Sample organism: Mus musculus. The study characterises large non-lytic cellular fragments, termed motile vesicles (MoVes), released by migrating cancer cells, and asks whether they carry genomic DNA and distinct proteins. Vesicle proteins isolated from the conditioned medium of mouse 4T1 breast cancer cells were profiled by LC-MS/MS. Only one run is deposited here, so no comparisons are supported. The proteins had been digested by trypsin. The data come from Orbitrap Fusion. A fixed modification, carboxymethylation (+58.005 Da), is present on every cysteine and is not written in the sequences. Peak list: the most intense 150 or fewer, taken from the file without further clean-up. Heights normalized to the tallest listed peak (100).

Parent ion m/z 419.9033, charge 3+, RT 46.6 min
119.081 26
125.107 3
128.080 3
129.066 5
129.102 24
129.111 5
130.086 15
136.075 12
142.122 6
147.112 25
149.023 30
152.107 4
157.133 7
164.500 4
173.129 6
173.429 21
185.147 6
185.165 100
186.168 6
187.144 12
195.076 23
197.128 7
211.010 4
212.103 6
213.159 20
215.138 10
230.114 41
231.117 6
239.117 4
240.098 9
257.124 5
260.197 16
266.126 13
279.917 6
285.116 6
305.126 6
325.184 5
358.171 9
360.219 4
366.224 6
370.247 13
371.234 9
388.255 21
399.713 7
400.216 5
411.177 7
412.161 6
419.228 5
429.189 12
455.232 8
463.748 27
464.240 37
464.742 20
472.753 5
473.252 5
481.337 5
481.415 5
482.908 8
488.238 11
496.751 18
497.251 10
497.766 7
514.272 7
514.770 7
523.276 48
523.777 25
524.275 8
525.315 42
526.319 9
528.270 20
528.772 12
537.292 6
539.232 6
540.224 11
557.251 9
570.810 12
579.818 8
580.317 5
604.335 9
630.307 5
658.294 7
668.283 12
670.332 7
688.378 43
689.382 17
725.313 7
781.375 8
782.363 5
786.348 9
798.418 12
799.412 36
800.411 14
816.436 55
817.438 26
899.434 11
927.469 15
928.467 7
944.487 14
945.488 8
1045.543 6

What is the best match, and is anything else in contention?
VLTQQYHQLK
Confidence in the match: 99%
Lower-ranked matches: none close

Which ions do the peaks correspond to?
147.112: y1 +K
260.197: y2 +L
388.255: y3 +Q
525.315: y4 +H
688.378: y5 +Y
816.436: y6 +Q
944.487: y7 +Q
472.753: y7++
1045.543: y8 +T
523.276: y8++
579.818: y9++ +L
213.159: b2 +VL
129.102: y1-H2O
130.086: y1-NH3
370.247: y3-H2O
371.234: y3-NH3
799.412: y6-NH3
927.469: y7-NH3
464.240: y7-NH3++
514.272: y8-H2O++
570.810: y9-H2O++
185.165: a2
187.144: internal LT-CO
197.128: internal LT-H2O
212.103: internal TQ-H2O
215.138: internal LT
230.114: internal TQ
257.124: internal QQ
266.126: internal HQ
358.171: internal TQQ
429.189: internal QYH
557.251: internal QQYH
136.075: imm(Y)
186.168: a2 isotope
231.117: internal TQ isotope
464.742: y7-NH3++ isotope
473.252: y7++ isotope
514.770: y8-H2O++ isotope
523.777: y8++ isotope
524.275: y8++ 2nd isotope
526.319: y4 isotope
580.317: y9++ isotope
689.382: y5 isotope
800.411: y6-NH3 isotope
817.438: y6 isotope
928.467: y7-NH3 isotope
945.488: y7 isotope

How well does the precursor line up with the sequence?
Calc. m/z 419.9032, error +0.3 ppm.

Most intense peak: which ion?
What appears at m/z 185.165 is a2, namely the first 2 residues (VL), charge 1+, minus CO.